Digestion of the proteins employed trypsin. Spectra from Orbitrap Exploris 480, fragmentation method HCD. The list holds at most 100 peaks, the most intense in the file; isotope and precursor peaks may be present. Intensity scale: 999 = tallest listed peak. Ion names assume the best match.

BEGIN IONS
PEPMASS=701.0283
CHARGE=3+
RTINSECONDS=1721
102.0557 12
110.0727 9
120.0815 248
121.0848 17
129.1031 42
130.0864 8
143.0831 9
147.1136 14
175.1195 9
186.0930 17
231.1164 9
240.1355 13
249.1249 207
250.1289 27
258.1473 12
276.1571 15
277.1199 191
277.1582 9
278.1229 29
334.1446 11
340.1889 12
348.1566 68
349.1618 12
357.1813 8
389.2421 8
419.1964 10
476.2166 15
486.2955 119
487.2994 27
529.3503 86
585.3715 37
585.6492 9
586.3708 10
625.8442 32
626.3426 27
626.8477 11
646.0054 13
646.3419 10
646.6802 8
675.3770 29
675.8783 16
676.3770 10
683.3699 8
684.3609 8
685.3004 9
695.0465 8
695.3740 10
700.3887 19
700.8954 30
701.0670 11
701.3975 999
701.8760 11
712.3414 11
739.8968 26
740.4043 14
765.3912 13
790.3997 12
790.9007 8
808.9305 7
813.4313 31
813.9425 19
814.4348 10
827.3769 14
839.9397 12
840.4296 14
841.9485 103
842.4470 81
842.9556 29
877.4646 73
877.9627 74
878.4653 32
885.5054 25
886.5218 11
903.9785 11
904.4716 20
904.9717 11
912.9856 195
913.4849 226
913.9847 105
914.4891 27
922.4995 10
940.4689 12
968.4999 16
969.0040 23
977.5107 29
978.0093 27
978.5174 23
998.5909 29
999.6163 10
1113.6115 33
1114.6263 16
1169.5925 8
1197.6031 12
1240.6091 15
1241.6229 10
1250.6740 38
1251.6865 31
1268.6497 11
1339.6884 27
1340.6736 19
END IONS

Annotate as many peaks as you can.
m/z 147.1136: y1 +K
m/z 276.1571: y2 +E
m/z 389.2421: y3 +L
m/z 486.2955: y4 +P
m/z 585.3715: y5 +V
m/z 885.5054: y8 +GKD
m/z 998.5909: y9 +L
m/z 1113.6115: y10 +D
m/z 1250.6740: y11 +H
m/z 625.8442: y11²⁺
m/z 675.3770: y12²⁺ +V
m/z 739.8968: y13²⁺ +E
m/z 813.4313: y14²⁺ +F
m/z 841.9485: y15²⁺ +G
m/z 877.4646: y16²⁺ +A
m/z 912.9856: y17²⁺ +A
m/z 977.5107: y18²⁺ +E
m/z 277.1199: b2 +FE
m/z 348.1566: b3 +A
m/z 419.1964: b4 +A
m/z 476.2166: b5 +G
m/z 129.1031: y1-H2O
m/z 130.0864: y1-NH3
m/z 258.1473: y2-H2O
m/z 683.3699: y6-NH3
m/z 903.9785: y17-H2O²⁺
m/z 968.4999: y18-H2O²⁺
m/z 969.0040: y18-NH3²⁺
m/z 904.4716: b17-H2O²⁺
m/z 249.1249: a2
m/z 143.0831: int AA
m/z 334.1446: int GFE
m/z 340.1889: int PLE
m/z 102.0557: imm. E
m/z 110.0727: imm. H
m/z 120.0815: imm. F
m/z 121.0848: imm. F M+1
m/z 250.1289: a2 M+1
m/z 278.1229: b2 M+1
m/z 349.1618: b3 M+1
m/z 487.2994: y4 M+1
m/z 586.3708: y5 M+1
m/z 626.3426: y11²⁺ M+1
m/z 626.8477: y11²⁺ M+2
m/z 675.8783: y12²⁺ M+1
m/z 676.3770: y12²⁺ M+2
m/z 740.4043: y13²⁺ M+1
m/z 842.4470: y15²⁺ M+1
m/z 842.9556: y15²⁺ M+2
m/z 877.9627: y16²⁺ M+1
m/z 878.4653: y16²⁺ M+2
m/z 904.9717: b17-H2O²⁺ M+1
m/z 913.4849: y17²⁺ M+1
m/z 913.9847: y17²⁺ M+2
m/z 914.4891: y17²⁺ M+3
m/z 978.0093: y18²⁺ M+1
m/z 978.5174: y18²⁺ M+2
m/z 1251.6865: y11 M+1

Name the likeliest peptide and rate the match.
FEAAGFEVHDLGKDVPLEK - very strong

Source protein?
Cobalamin-binding protein (GFC01_10740, A0A6N7IRQ4, Desulfofundulus thermobenzoicus), residues 121 to 139 (other genes whose proteins hold it: 1).

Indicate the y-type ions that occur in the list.
y1, y2, y3, y4, y5, y8, y9, y10, y11, y12, y13, y14, y15, y16, y17 and y18.